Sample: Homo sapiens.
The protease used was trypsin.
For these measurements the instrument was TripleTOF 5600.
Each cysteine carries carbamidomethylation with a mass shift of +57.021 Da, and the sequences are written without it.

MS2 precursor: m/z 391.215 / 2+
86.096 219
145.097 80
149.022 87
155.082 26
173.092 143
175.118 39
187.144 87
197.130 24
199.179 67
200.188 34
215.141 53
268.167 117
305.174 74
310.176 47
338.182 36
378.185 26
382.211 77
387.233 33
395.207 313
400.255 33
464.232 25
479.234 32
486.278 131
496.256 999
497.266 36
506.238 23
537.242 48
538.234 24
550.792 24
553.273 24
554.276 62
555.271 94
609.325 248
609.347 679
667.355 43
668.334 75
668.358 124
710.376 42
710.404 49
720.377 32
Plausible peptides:
  ATITGYR (secure)
Modifications: none
Elemental formula: C34H56N10O11
Monoisotopic mass: 780.4130 Da
Intensity explained: 59%
Bonds covered: 6 of 6
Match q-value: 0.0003
Source protein: Fibronectin (FN1, P02751)
Taxon: Homo sapiens
Residues whose order the peaks leave open: none
Identified fragments: imm L/I = 86.096, a2 = 145.097, b2-H2O = 155.082, b2 = 173.092, y1 = 175.118, TI-CO internal = 187.144, TI-H2O internal = 197.130, TI internal = 215.141, b3-H2O = 268.167, y5++ = 305.174, y2 = 338.182, precursor-H2O++ = 382.211, y3 = 395.207, y4-NH3 = 479.234, y4 = 496.256, y5 = 609.325, y6 = 710.376